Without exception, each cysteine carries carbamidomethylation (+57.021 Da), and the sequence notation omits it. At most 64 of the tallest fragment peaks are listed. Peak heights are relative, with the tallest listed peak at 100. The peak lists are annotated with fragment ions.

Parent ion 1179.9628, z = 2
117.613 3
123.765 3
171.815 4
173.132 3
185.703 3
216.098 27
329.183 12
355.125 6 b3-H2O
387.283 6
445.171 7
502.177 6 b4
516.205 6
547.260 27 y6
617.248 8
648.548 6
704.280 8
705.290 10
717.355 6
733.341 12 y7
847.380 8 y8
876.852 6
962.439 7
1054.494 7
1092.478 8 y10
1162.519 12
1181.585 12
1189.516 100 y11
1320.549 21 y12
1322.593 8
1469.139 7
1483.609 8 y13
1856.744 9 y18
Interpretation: EDQEGSGGDYMPMNNWGSGNGR at M+1
P(correct): 90%
Alternatives: none found
Calculated mass: 2356.9073 Da | Share of listed intensity explained: 55% | Backbone bonds with an ion: 8 of 21 | From protein: Insulin receptor substrate 4 (IRS4, O14654) | Position in protein: 478-499 | Taxon: Homo sapiens | Precursor neutral mass: 2357.911 Da (M+1 peak)

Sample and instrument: In terms of species, the sample is from Homo sapiens. Proteolysis was carried out with trypsin. Peptides were fragmented with HCD.